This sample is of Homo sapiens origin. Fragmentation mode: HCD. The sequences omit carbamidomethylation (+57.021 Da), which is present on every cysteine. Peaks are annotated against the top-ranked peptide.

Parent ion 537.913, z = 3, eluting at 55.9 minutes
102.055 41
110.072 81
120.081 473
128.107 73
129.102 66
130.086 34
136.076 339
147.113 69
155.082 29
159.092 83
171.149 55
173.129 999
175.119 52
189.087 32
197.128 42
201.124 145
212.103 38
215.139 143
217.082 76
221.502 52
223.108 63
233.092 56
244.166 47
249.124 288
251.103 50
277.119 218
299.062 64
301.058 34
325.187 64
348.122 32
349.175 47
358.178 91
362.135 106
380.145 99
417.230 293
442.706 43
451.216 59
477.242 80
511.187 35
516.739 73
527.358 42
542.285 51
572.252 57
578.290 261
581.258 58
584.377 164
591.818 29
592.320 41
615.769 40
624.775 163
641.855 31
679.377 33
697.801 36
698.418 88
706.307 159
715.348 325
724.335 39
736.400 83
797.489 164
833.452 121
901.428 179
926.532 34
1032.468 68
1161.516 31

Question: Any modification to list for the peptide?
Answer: The answer is no.

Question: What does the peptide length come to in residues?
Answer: 13 residues long.

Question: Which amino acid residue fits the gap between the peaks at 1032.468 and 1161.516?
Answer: The separation is 129.048, consistent with glutamate (E) at residue mass 129.043.

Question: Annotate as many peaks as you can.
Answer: {"y_1 +R": 175.119, "y_4 +QSS": 477.242, "y_5 +T": 578.290, "y_6 +H": 715.348, "y_6++": 358.178, "y_7 +W": 901.428, "y_8 +M": 1032.468, "y_8++": 516.739, "y_9 +E": 1161.516, "y_9++": 581.258, "y_10++ +S": 624.775, "y_11++ +Y": 706.307, "b_2 +SI": 201.124, "b_4 +YS": 451.216, "y_6-H2O++": 349.175, "y_7-NH3++": 442.706, "y_9-H2O++": 572.252, "y_10-H2O++": 615.769, "a_2": 173.129, "int(SE-CO)": 189.087, "int(SE)": 217.082, "int(YS-CO)": 223.108, "int(YS-H2O)": 233.092, "int(YS)": 251.103, "int(SEM)": 348.122, "int(YSE-H2O)": 362.135, "int(YSE)": 380.145, "int(YSEM)": 511.187, "immonium E": 102.055, "immonium H": 110.072, "immonium Y": 136.076, "immonium W": 159.092}

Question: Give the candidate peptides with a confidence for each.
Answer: SIYSEMWHTQSSR (very strong, 99%)